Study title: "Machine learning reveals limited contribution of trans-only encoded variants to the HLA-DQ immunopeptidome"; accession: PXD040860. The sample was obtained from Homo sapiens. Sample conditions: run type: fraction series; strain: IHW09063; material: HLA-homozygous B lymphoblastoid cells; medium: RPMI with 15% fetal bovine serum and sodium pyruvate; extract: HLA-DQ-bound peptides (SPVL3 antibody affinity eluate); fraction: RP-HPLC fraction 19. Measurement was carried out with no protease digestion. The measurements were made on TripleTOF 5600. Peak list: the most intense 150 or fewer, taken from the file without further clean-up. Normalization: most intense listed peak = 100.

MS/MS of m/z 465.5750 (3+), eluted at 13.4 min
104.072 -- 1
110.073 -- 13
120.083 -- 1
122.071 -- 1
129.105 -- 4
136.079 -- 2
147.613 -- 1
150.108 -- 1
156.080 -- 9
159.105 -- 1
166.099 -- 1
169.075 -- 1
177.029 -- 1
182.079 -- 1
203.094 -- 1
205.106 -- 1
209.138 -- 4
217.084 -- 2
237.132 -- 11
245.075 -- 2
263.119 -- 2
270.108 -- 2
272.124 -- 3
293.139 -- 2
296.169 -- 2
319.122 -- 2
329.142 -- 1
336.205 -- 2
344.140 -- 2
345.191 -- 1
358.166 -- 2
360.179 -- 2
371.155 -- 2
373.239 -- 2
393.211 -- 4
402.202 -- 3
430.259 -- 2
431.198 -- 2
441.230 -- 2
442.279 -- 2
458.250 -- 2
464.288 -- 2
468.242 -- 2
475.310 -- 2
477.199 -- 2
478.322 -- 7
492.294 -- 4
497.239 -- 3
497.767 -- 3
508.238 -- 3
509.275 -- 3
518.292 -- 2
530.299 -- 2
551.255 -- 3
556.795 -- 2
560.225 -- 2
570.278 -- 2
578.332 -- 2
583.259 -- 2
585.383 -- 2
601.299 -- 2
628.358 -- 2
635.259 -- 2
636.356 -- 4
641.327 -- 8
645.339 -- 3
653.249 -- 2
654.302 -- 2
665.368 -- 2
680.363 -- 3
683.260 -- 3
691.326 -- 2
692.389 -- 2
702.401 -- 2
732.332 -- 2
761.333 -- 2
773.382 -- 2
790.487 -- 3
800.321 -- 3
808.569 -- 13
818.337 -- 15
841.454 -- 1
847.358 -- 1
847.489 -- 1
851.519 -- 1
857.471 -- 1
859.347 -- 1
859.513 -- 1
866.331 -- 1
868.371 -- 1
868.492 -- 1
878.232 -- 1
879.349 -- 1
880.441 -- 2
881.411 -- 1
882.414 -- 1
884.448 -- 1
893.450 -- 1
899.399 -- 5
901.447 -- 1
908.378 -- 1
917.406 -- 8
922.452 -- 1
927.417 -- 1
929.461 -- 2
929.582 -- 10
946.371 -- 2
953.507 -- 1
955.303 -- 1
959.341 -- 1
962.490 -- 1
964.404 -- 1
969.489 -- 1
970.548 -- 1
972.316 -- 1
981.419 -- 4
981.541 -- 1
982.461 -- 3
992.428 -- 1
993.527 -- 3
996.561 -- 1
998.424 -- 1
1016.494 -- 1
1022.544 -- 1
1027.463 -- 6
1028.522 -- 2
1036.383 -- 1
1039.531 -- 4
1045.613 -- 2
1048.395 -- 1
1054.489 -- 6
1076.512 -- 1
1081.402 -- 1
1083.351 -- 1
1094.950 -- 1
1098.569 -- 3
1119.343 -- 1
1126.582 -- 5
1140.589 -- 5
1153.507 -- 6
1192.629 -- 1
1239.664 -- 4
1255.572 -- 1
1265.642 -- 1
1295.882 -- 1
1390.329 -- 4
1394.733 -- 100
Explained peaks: 110.073 [immonium H], 120.083 [immonium F], 156.080 [y1], 272.124 [internal VGD], 336.205 [internal VHV], 402.202 [y3], 478.322 [b4], 497.239 [b9^2], 641.327 [y11^2], 761.333 [y6], 800.321 [y7-18], 818.337 [y7], 899.399 [y8-18], 917.406 [y8], 993.527 [b9], 1054.489 [y9], 1140.589 [b10], 1153.507 [y10], 1239.664 [b11], 1394.733 [prec]
Assignment: IKVHVGDEDFVH
Assignment confidence: 0.99
Modified residues: none | Monoisotopic mass: 1393.6990 Da | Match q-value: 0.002 | Species: Homo sapiens | Neutral mass: 1393.703 Da | Order not shown by the fragments: D7-D9